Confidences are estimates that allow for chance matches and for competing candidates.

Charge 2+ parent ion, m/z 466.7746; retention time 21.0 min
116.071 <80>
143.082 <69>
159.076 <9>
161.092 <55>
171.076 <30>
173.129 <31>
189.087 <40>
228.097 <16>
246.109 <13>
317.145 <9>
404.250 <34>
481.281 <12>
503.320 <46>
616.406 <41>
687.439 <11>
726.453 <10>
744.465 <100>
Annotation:
mz,ion
159.076,internal-TG
161.092,a2
171.076,b2-H2O
189.087,b2
228.097,b3-H2O
246.109,b3
317.145,b4
404.250,y4
503.320,y5
616.406,y6
687.439,y7
726.453,y8-H2O
744.465,y8
Sequences that fit:
1) STGAIVGTVK (confidence 99%)
Modified residues: none; Formula: C40H73N11O14; Calculated mass: 931.5338 Da; Precursor mass error: +0.9 ppm; Matched intensity: 68%; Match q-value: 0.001; Measured neutral mass: 931.535 Da; Order taken from the database: S1-T2, G7-K10

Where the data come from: Recorded for this sample: organism: Medusavirus; material: purified virus particles; extract: whole virion proteins, tryptic digest; genome: AP018495. Protease used: trypsin. Instrument of acquisition: Q Exactive Plus.